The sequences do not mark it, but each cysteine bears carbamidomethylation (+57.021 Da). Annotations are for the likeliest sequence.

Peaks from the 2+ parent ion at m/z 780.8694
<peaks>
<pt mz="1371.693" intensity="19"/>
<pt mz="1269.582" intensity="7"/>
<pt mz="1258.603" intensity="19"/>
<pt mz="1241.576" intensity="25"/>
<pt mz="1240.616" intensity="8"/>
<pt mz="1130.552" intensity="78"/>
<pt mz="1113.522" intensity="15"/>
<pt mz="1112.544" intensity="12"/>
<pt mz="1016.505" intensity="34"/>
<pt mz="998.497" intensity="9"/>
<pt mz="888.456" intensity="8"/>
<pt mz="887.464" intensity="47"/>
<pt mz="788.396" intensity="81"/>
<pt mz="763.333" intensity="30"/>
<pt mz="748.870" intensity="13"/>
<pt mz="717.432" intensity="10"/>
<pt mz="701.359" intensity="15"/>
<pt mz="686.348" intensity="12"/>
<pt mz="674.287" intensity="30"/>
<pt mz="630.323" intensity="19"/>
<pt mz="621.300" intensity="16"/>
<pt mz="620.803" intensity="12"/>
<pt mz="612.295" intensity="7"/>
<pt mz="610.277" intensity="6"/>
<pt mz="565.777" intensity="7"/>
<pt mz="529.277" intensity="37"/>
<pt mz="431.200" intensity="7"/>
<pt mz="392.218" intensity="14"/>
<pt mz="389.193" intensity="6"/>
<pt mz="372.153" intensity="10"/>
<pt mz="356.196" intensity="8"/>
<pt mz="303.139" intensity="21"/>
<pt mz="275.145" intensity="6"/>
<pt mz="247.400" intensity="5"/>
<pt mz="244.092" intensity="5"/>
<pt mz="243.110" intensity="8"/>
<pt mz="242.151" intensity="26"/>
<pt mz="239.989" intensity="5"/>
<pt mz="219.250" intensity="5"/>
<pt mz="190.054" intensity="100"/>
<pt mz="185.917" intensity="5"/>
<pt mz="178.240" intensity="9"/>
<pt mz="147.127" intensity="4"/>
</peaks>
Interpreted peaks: 392.218 is y4; 529.277 is y5 +H; 630.323 is y6 +T; 701.359 is y7 +A; 788.396 is y8 +S; 887.464 is y9 +V; 1016.505 is y10 +E; 1130.552 is y11 +N; 565.777 is y11^2+; 1258.603 is y12 +Q; 1371.693 is y13 +I; 686.348 is y13^2+; 190.054 is b1 +(ac)-M(ox); 303.139 is b2 +I; 431.200 is b3 +Q; 674.287 is b5 +NE; 998.497 is y10-18; 1112.544 is y11-18; 1113.522 is y11-17; 1240.616 is y12-18; 1241.576 is y12-17; 620.803 is y12-18^2+; 621.300 is y12-17^2+; 275.145 is a2; 748.870 is parent-64^2+; 242.151 is int(IQ); 243.110 is int(QN); 244.092 is int(NE); 356.196 is int(IQN); 372.153 is int(QNE)
Potential peptides: {"(ac)-M(ox)IQNEVSATHGSTK": 0.99}
PTMs: acetylation on the N-terminus and oxidation on M1
Error: -0.5 ppm
Bond coverage: 10 of 13
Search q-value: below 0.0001
Species: Caenorhabditis elegans
Precursor neutral mass: 1559.724 Da
Residues the ladder does not order: G11-K14

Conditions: Species: Caenorhabditis elegans. Experimental condition: material: whole body; genotype: wild type; treatment: Pseudomonas lurida MYb11; time: 12 h post L4 (young adult); medium: peptone-free medium plates. Proteins were proteolysed with trypsin. Peptides were fragmented with HCD and the spectra were recorded on Orbitrap Fusion Lumos.